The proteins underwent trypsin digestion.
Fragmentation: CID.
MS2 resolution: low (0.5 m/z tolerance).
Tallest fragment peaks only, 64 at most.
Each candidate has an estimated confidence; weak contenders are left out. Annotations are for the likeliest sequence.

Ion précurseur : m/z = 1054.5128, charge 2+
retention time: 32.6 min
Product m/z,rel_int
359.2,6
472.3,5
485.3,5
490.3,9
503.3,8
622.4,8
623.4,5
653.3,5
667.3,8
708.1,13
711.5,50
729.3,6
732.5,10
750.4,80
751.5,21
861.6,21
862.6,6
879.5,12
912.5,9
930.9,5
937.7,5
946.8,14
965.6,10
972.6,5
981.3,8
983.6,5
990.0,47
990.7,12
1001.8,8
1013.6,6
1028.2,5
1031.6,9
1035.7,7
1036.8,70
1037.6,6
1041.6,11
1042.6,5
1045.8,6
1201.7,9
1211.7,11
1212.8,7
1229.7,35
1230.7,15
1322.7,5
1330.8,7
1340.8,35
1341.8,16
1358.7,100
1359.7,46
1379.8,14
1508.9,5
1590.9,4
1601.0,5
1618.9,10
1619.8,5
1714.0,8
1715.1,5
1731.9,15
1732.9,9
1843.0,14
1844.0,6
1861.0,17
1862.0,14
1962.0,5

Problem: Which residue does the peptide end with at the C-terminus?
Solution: K, that is, lysine.

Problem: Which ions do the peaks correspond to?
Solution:
472.3 y4-H2O
490.3 y4
711.5 b7-H2O
732.5 y6-H2O
750.4 y6
751.5 y6 iso1
861.6 y16++
879.5 y7
912.5 b10-H2O
937.7 y18-H2O++
946.8 y18++
990.0 y19++
1031.6 y9-H2O or a11
1041.6 b11-H2O
1045.8 precursor-H2O++
1201.7 a13
1211.7 b13-H2O
1229.7 b13
1230.7 b13 iso1
1322.7 y12
1330.8 a14
1340.8 b14-H2O
1341.8 b14-H2O iso1
1358.7 b14
1359.7 b14 iso1
1379.8 y13
1508.9 y14
1590.9 a16
1618.9 b16
1619.8 b16 iso1
1714.0 b17-H2O
1715.1 b17-H2O iso1
1731.9 b17
1732.9 b17 iso1
1843.0 b18-H2O
1861.0 b18
1862.0 b18 iso1

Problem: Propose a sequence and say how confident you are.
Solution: {"ESGIGREGGSEGIEPYLETK": "firm"}